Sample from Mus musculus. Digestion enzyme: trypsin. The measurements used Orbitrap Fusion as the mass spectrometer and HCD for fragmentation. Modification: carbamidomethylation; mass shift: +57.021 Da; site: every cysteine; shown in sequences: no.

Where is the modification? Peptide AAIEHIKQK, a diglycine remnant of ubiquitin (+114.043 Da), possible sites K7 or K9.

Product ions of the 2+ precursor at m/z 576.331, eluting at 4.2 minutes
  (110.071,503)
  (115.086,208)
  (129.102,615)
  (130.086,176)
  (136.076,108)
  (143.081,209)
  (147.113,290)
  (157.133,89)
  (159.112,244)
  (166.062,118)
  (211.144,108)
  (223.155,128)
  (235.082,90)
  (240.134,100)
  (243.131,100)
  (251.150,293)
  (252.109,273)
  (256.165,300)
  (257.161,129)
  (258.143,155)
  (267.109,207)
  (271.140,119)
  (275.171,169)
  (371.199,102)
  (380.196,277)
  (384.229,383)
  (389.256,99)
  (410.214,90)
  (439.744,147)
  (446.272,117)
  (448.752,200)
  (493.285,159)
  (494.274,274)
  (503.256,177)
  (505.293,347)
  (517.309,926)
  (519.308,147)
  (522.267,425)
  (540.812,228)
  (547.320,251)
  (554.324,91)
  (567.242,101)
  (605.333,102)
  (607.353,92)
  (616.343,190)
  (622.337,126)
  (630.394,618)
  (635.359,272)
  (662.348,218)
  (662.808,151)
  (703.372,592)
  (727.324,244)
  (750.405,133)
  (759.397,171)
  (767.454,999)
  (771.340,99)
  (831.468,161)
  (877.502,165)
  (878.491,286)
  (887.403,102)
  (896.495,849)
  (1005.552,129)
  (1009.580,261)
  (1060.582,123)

y1+ at 147.113, y2+ at 275.171 and b8+ at 1005.552 will fit K7 but will not fit K9. Answer: K7 (AAIEHIK(gg)QK).

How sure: high, 99%
Explained peaks: y5+ 767.454, y3+ 517.309, y6+ 896.495, y4+ 630.394, y1-H2O+ 129.102, imm H 110.071, b5+ 522.267, y5++ 384.229, y7++ 505.293, b3+ 256.165, int. HI 251.150, y1+ 147.113, y6-H2O+ 878.491, int. IEH 380.196, b8-H2O++ 494.274, y7+ 1009.580, y8++ 540.812, b2+ 143.081, a2+ 115.086, int. EH 267.109, y6++ 448.752, y1-NH3+ 130.086, y2+ 275.171, int. HIK(gg) 493.285, y2-NH3+ 258.143, y6-H2O++ 439.744, b8+ 1005.552, y2-H2O+ 257.161, int. HI-CO 223.155